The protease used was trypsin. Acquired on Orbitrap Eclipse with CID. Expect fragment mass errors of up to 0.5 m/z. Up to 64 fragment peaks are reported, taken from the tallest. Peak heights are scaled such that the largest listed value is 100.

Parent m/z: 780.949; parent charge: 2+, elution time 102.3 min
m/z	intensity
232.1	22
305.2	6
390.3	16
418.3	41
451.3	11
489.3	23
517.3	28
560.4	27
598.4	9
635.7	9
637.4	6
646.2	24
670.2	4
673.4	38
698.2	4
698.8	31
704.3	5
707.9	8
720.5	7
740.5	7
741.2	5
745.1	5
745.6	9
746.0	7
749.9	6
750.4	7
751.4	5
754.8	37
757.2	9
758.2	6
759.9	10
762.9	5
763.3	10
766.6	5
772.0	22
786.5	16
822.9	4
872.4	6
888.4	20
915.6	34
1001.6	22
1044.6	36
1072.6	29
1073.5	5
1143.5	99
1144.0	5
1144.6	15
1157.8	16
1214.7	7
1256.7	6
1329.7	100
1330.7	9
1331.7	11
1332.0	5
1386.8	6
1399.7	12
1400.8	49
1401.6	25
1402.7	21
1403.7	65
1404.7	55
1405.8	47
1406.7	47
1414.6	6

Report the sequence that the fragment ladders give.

Charge 2+ and m/z 780.949 put the neutral mass of the precursor at 1559.883 Da.

The y series is read from the C-terminus and starts from water plus a proton (19.018):
y2 232.1: +213.1 = a gap that may be G + R, or N + V (this step gives no order)
y? 517.3: +285.2 = a gap that may be E + R, or V + W (this step gives no order)
y? 646.2: +128.9 = E
y? 888.4: +242.2 = a gap that may be E + L/I, or N + Q (this step gives no order)
y? 1001.6: +113.2 = L/I
y? 1072.6: +71.0 = A
y? 1143.5: +70.9 = A
Last y -> MH+ (whole peptide): 417.4 = L/I with the terminal +304.21

Starting from a proton (1.007), the b series reads from the N-terminus:
b1 418.3: +417.3 = L/I with the terminal +304.21
b2 489.3: +71.0 = A
b3 560.4: +71.1 = A
b4 673.4: +113.0 = L/I
b5 786.5: +113.1 = L/I
b6 915.6: +129.1 = E
b7 1044.6: +129.0 = E
b8 1157.8: +113.2 = L/I
b9 1214.7: +56.9 = G
b10 1329.7: +115.0 = D
b11 1386.8: +57.1 = G
Subtract the last b ion from the whole peptide (MH+, less water): 156.1 = R

For the matched peptide, [+304.2071]-IAALIEELGDGR, the calculated mass is 1559.884 Da. Telling L from I takes more than these masses.

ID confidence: 99%
Peak labels: y2 (232.1), y5 (517.3), y6 (646.2), y8 (888.4), y9 (1001.6), y10 (1072.6), y11 (1143.5), b1 (418.3), b2 (489.3), b3 (560.4), b4 (673.4), b5 (786.5), b6 (915.6), b7 (1044.6), b8 (1157.8), b9 (1214.7), b10 (1329.7), b11 (1386.8), a1 (390.3), parent-H2O 2+ (772.0), y10 13C (1073.5), b10 13C (1330.7)